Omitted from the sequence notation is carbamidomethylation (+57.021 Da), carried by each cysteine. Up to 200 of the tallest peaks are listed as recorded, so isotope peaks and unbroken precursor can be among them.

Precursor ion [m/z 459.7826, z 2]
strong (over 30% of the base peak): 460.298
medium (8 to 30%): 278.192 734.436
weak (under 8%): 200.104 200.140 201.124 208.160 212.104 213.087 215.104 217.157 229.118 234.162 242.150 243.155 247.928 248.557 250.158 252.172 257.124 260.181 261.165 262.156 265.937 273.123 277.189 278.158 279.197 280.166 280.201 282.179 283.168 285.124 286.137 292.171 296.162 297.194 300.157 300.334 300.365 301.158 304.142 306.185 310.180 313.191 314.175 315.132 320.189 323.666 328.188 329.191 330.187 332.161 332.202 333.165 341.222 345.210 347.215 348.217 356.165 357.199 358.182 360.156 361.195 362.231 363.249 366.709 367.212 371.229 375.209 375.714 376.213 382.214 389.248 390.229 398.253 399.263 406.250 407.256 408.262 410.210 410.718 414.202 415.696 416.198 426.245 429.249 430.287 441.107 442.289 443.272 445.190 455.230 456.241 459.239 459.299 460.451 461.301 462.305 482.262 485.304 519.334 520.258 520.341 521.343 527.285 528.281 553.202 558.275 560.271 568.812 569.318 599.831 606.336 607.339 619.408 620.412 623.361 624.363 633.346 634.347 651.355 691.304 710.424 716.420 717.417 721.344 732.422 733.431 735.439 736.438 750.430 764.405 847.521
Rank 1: ALDVIQAGK[+4.0251]
Probability: 0.99
Runners-up: none in contention
Mods: a SILAC label on K9; Intensity explained: 15%; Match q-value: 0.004; Protein: DnaJ homolog subfamily C member 8 (DNAJC8, O75937); Residues: 119-127; Species: Homo sapiens; Measured neutral mass: 917.551 Da; Order not fixed by the main ion series: Q6-A7, G8-K9
Matched peaks: 208.16 = y2, 257.12 = int(QAG), 300.16 = b3, 301.16 = b3 iso1, 328.19 = int(LDV), 329.19 = int(LDV) iso1, 341.22 = int(VIQ), 389.25 = y4-H2O, 390.23 = y4-NH3, 407.26 = y4, 408.26 = y4 iso1, 520.34 = y5, 521.34 = y5 iso1, 619.41 = y6, 620.41 = y6 iso1, 716.42 = y7-H2O, 734.44 = y7, 735.44 = y7 iso1, 736.44 = y7 iso2, 847.52 = y8

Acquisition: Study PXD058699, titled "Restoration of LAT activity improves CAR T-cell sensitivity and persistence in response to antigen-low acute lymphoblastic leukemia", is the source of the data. The analysed material came from Homo sapiens. Conditions of this sample: strain: Jurkat (CD22BBz CAR clone) co-incubated with NALM6; material: cells; time: 15 min co-incubation; extract: phosphopeptides (TiO2 and Fe-NTA enrichment); fraction: high pH fraction 11. Protein digestion was performed with trypsin. The mass spectrometer used was Q Exactive HF-X, with HCD as the fragmentation method.